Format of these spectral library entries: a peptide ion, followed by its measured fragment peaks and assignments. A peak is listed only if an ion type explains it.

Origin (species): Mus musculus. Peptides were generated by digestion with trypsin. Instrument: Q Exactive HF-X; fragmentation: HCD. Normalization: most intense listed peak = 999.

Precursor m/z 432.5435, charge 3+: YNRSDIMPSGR
104.0532 191 M immonium
136.0763 123 Y immonium
158.0930 72 y1-NH3
175.1191 235 y1
208.6166 108 y4++
319.1753 64 y3
399.2025 93 y4-NH3
416.2252 999 y4
547.2646 191 y5
636.2733 426 b5
749.3557 209 b6
Confidence: 0.99